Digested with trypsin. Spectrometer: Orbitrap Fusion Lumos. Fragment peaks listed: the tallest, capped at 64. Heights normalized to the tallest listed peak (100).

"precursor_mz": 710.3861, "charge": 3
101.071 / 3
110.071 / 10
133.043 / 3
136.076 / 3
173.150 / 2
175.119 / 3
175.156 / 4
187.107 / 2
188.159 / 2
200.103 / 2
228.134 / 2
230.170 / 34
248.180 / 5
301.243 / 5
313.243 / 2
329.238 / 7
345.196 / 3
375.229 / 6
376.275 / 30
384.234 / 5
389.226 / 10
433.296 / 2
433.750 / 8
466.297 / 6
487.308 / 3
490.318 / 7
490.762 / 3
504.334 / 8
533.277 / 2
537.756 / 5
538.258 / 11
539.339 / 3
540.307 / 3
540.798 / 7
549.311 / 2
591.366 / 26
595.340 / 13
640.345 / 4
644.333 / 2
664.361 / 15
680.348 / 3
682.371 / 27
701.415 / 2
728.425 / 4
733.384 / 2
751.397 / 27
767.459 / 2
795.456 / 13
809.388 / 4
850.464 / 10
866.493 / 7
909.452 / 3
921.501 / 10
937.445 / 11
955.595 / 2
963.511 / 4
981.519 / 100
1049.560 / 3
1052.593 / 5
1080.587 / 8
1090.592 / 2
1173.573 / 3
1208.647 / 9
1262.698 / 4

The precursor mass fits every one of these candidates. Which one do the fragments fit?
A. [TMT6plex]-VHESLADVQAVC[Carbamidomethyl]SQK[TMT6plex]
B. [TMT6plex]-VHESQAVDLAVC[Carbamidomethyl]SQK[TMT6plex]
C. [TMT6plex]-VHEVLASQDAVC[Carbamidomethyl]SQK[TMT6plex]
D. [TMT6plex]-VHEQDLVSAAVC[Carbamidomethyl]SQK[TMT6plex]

A = [TMT6plex]-VHESLADVQAVC[Carbamidomethyl]SQK[TMT6plex]. b and y ions matched to peaks: 19 for A, 12 for B, 11 for C and 11 for D.

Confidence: 99%
Annotation: immonium Q 101.071, immonium H 110.071, immonium C(cam) 133.043, int. QA 200.103, int. VQ 228.134, tag ion 230.170, a1 301.243, b1 329.238, y1 376.275, b5-H2O++ 389.226, b6++ 433.750, b2 466.297, y2-NH3 487.308, y2 504.334, b8++ 540.798, y3 591.366, b3 595.340, b10++ 640.345, b4-H2O 664.361, b4 682.371, y4-H2O 733.384, y4 751.397, a5 767.459, b5 795.456, y5 850.464, b6 866.493, y6 921.501, b7-H2O 963.511, b7 981.519, y7 1049.560, a8 1052.593, b8 1080.587, b9 1208.647